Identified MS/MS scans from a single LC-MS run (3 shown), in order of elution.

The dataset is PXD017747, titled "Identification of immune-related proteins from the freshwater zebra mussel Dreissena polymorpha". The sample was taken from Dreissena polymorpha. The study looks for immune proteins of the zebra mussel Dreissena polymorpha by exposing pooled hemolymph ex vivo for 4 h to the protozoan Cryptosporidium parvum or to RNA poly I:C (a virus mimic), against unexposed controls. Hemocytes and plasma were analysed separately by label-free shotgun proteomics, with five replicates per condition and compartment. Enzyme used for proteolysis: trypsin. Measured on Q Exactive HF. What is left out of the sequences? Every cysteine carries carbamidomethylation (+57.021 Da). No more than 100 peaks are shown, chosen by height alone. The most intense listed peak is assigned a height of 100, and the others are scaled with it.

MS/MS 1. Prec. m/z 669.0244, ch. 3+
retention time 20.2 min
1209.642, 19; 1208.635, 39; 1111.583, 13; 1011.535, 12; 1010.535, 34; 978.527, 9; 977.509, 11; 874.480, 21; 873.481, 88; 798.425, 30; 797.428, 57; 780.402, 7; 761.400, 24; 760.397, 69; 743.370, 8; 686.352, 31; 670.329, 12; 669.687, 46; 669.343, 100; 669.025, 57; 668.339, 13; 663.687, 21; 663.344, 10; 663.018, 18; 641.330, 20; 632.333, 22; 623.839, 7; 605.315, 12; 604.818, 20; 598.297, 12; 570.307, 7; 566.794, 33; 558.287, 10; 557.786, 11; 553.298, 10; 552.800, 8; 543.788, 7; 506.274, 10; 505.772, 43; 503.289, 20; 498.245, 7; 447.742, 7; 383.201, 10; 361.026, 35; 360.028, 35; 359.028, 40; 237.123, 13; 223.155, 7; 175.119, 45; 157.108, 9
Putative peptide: RPEGSAAKPTHLQEQLSR
P(correct): 99%
Matched peaks: 157.108 y1-H2O, 175.119 y1, 383.201 b3, 447.742 b9^2+, 503.289 y4, 505.772 y8^2+, 506.274 y8^2+ M+1, 557.786 b11-H2O^2+, 558.287 b11-H2O^2+ M+1, 566.794 b11^2+, 598.297 b6, 604.818 y10^2+, 605.315 y10^2+ M+1, 632.333 y5, 663.018 precursor-H2O^3+, 663.344 precursor-NH3^3+, 669.025 precursor^3+, 743.370 y6-NH3, 760.397 y6, 761.400 y6 M+1, 780.402 b8-NH3, 797.428 b8, 798.425 b8 M+1, 873.481 y7, 874.480 y7 M+1, 977.509 b10-H2O, 1010.535 y8, 1011.535 y8 M+1, 1111.583 y9, 1208.635 y10, 1209.642 y10 M+1

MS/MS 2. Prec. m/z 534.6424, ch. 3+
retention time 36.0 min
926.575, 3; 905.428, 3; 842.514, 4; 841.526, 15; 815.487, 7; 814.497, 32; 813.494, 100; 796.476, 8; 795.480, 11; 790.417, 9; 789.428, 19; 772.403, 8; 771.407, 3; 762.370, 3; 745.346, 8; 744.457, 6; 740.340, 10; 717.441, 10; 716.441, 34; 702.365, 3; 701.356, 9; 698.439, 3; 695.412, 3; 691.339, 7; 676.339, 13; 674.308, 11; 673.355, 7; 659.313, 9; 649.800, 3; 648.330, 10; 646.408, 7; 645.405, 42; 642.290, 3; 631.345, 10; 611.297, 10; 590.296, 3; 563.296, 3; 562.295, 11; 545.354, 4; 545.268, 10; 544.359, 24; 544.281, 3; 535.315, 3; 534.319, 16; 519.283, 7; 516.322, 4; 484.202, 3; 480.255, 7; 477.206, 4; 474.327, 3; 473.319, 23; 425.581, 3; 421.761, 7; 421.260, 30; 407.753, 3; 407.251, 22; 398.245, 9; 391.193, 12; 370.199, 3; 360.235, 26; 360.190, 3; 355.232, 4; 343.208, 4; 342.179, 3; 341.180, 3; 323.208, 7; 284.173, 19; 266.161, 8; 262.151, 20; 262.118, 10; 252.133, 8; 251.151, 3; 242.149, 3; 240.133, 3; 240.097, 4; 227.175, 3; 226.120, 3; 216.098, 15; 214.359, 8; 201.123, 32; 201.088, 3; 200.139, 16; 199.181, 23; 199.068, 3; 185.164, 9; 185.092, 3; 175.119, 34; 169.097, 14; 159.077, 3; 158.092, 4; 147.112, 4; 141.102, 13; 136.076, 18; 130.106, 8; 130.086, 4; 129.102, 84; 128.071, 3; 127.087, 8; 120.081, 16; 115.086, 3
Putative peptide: AKFNTNLPATAIGKR
P(correct): 98%
Matched peaks: 120.081 imm. F, 141.102 PA-CO internal, 158.092 y1-NH3, 169.097 PA internal, 175.119 y1, 200.139 b2, 216.098 NT internal, 242.149 AIG internal, 262.118 FN internal, 323.208 y6^2+, 341.180 PATA internal, 343.208 y3-NH3, 360.235 y3, 398.245 y8-H2O^2+, 407.251 y8^2+, 407.753 y8^2+ M+1, 473.319 y4, 474.327 y4 M+1, 477.206 FNTN internal, 544.281 b5-H2O, 544.359 y5, 545.268 b5-NH3, 562.295 b5, 563.296 b5 M+1, 645.405 y6, 646.408 y6 M+1, 659.313 b6-NH3, 676.339 b6, 698.439 y7-H2O, 716.441 y7, 717.441 y7 M+1, 771.407 b7-H2O, 772.403 b7-NH3, 789.428 b7, 795.480 y8-H2O, 813.494 y8, 814.497 y8 M+1, 926.575 y9

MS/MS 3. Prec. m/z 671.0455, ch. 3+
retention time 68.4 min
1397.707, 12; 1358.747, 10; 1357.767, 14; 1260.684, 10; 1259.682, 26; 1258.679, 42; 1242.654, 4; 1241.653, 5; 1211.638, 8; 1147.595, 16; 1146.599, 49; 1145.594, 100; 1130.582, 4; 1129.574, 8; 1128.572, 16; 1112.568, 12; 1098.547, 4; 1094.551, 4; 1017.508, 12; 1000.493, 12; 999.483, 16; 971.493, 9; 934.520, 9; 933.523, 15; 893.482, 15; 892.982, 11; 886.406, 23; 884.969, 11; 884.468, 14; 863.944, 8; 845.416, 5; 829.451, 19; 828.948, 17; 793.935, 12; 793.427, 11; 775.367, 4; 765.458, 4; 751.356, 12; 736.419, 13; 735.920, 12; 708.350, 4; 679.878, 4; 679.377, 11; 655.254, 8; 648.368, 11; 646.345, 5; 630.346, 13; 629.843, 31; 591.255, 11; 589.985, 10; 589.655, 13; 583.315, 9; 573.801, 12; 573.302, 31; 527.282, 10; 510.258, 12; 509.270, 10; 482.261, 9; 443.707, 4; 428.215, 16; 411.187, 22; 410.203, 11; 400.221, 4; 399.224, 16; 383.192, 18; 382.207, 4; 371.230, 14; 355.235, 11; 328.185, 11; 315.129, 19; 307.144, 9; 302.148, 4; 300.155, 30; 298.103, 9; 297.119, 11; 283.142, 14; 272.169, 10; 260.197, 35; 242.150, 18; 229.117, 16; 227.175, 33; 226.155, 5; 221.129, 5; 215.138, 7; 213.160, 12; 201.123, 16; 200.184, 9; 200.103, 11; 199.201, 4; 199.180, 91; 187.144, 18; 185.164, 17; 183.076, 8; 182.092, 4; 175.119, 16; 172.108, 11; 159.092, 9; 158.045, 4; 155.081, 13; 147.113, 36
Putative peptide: LLQADLVLPDREPYQLK
P(correct): 99%
Matched peaks: 147.113 y1, 172.108 QA-CO internal, 185.164 LV-CO internal, 199.180 a2, 200.103 QA internal, 200.184 a2 M+1, 201.123 DL-CO internal, 213.160 LV internal, 227.175 b2, 229.117 DL internal, 242.150 LQ internal, 260.197 y2, 300.155 ADL internal, 315.129 QAD internal, 328.185 DLV internal, 355.235 b3, 371.230 y3-NH3, 399.224 ADLV internal, 428.215 LQAD internal, 573.302 y9^2+, 573.801 y9^2+ M+1, 629.843 y10^2+, 630.346 y10^2+ M+1, 648.368 y5, 679.377 y11^2+, 679.878 y11^2+ M+1, 735.920 y12^2+, 736.419 b7-NH3, 793.427 y13^2+, 793.935 y13^2+ M+1, 828.948 y14^2+, 829.451 y14^2+ M+1, 884.468 y15-NH3^2+, 884.969 y15-NH3^2+ M+1, 892.982 y15^2+, 893.482 y15^2+ M+1, 933.523 y7, 934.520 y7 M+1, 1128.572 y9-NH3, 1129.574 y9-NH3 M+1, 1130.582 y9-NH3 M+2, 1145.594 y9, 1146.599 y9 M+1, 1147.595 y9 M+2, 1241.653 y10-NH3, 1242.654 y10-NH3 M+1, 1258.679 y10, 1259.682 y10 M+1, 1260.684 y10 M+2